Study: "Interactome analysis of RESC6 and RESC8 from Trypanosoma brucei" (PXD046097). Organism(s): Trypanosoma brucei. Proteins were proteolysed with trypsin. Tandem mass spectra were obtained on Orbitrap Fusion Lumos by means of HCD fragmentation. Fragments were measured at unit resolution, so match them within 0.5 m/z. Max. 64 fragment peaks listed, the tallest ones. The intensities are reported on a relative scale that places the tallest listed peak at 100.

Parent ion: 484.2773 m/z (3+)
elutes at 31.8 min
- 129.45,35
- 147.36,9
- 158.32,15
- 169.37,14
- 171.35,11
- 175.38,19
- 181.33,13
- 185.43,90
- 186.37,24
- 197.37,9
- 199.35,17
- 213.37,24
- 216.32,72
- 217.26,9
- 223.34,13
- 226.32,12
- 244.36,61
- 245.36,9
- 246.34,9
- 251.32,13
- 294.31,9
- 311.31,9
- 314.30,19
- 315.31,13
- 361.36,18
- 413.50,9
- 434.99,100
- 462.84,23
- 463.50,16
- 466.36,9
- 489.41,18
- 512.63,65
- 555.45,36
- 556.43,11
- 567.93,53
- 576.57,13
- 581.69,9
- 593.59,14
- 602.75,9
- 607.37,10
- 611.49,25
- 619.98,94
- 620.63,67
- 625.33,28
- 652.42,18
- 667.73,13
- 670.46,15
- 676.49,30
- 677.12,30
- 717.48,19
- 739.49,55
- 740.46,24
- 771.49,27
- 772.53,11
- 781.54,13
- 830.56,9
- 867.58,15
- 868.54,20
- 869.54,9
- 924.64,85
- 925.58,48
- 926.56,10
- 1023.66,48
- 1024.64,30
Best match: VLSQVGKSYKWR
Certainty: secure, 99%
Precursor mass error: +0.6 ppm
Matched intensity: 43%
Bond coverage: 11 of 11
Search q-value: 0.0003
Observed mass: 1449.810 Da
Annotation:
ion	m/z
y10++	619.98
a2	185.43
y7	924.64
y8++	512.63
y5	739.49
y7 iso1	925.58
y8	1023.66
y11++	676.49
y8 iso1	1024.64
y5 iso1	740.46
b2	213.37
y7++	462.84
y1	175.38
y4	652.42
y2	361.36
y3	489.41
y6	867.58
y2++	181.33
y9++	576.57